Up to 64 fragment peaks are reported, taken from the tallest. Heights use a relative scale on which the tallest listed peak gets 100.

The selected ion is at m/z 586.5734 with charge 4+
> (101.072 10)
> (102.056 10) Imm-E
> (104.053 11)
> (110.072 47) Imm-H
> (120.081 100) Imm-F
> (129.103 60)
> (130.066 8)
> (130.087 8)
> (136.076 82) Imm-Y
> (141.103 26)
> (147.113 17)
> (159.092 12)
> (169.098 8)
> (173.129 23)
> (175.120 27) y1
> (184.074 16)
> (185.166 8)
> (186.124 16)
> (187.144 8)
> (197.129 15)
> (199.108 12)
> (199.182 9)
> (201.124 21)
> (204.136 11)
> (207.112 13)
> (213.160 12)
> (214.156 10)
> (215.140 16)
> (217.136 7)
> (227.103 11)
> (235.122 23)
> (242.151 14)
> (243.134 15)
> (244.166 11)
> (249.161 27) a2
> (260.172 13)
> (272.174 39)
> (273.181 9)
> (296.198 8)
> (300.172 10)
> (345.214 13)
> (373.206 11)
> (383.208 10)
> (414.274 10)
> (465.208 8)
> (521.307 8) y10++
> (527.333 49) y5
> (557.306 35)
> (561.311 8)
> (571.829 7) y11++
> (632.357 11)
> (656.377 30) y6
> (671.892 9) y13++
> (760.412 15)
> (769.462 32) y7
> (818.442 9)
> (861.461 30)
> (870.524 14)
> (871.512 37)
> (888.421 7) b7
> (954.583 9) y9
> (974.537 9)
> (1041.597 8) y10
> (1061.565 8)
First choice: YLPHTEFLSLTSGKLEPALAR, 0.90
Modifications: none; Elemental formula: C108H171N27O31; Calculated monoisotopic mass: 2342.2634 Da; Precursor error: +0.5 ppm; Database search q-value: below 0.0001; Organism: Neurospora crassa; Precursor neutral mass: 2342.264 Da

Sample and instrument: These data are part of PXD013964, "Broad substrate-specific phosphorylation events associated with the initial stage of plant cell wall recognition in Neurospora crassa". Sample from Neurospora crassa. Conditions of this sample: strain: FGSC 2489; genotype: wild type; medium: Vogel's salts, pre-grown on 2% sucrose; treatment: D-xylose; dose: 2 mM; time: 2 minute. The digesting enzyme was trypsin. The spectra were recorded on Q Exactive.